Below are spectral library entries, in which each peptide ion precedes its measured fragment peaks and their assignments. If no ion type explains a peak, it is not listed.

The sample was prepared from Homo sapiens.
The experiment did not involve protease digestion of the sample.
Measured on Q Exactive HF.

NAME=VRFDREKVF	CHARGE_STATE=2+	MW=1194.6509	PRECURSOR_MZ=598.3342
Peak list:
mz = 84.045 | rel = 1 | ion = imm(E-H2O)
mz = 84.081 | rel = 7 | ion = imm(K-NH3)
mz = 102.056 | rel = 2 | ion = imm(E)
mz = 120.081 | rel = 4 | ion = imm(F)
mz = 166.086 | rel = 2 | ion = y1
mz = 239.151 | rel = 4 | ion = b2-NH3
mz = 256.177 | rel = 2 | ion = b2
mz = 265.156 | rel = 1 | ion = y2
mz = 466.260 | rel = 1 | ion = b7++
mz = 507.282 | rel = 1 | ion = b8-NH3++
mz = 515.795 | rel = 1 | ion = b8++
mz = 518.273 | rel = 6 | ion = b4
mz = 678.397 | rel = 7 | ion = y5
mz = 786.387 | rel = 2 | ion = b6-NH3
mz = 803.419 | rel = 2 | ion = b6
mz = 914.485 | rel = 3 | ion = b7-NH3
mz = 940.489 | rel = 8 | ion = y7
mz = 1195.658 | rel = 100 | ion = parent
Estimated confidence: 99%